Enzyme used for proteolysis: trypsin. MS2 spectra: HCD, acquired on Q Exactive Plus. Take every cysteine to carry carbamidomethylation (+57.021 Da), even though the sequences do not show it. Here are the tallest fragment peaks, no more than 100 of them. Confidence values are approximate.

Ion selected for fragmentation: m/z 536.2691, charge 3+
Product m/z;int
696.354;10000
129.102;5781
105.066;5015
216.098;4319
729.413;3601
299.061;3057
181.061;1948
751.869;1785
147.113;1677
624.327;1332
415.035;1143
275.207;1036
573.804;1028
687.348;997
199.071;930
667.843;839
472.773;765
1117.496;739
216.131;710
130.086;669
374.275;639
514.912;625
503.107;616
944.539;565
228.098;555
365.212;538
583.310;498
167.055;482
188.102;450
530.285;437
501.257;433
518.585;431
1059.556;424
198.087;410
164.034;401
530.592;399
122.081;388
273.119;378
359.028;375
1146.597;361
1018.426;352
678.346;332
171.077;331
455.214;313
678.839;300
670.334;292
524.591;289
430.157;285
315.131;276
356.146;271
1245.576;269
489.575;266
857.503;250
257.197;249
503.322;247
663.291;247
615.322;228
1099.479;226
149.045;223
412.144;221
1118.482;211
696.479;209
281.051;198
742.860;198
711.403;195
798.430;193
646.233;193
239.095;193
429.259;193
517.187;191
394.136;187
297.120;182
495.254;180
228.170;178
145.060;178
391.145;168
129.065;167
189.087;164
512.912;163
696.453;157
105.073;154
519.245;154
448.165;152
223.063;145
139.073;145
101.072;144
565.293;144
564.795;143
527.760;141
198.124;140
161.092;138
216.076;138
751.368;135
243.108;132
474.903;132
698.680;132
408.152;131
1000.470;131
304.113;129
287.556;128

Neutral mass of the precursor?
The expression (m/z − 1.00728) × 3 evaluates to 1605.785 Da.

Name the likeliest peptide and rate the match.
SQGSTSDSKPEEVKK
Probability: 99%
Could also be: nothing close

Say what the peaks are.
imm(Q) (101.072) | y1-H2O (129.102) | y1-NH3 (130.086) | internal-GS (145.060) | y1 (147.113) | internal-ST-CO (161.092) | internal-ST-H2O (171.077) | a2 (188.102) | internal-ST (189.087) | b2-H2O (198.087) | b2-NH3 (199.071) | b2 (216.098) | internal-VK (228.170) | y2-H2O (257.197) | b3 (273.119) | y2 (275.207) | internal-TSD (304.113) | internal-PEE (356.146) | y6++ (365.212) | y3 (374.275) | internal-STSD (391.145) | y7++ (429.259) | internal-PEEV (455.214) | y8++ (472.773) | y4 (503.322) | y9++ (530.285) | precursor-NH3+++ (530.592) | y10-H2O++ (564.795) | y10-NH3++ (565.293) | y10++ (573.804) | internal-PEEVK (583.310) | y11-H2O++ (615.322) | y11++ (624.327) | b7-NH3 (646.233) | y12++ (667.843) | y13-H2O++ (687.348) | y13++ (696.354) | y6-H2O (711.403) | y6 (729.413) | y14-NH3++ (751.869) | y7 (857.503) | y8 (944.539) | y10 (1146.597)

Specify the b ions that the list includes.
b2 and b3.

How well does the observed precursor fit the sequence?
The calculated m/z comes out at 536.2688, for an error of +0.5 ppm.

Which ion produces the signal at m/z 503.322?
Identity of m/z 503.322: y4 - the last 4 residues (EVKK), charge 1+.

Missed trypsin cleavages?
Yes, 1: after K14.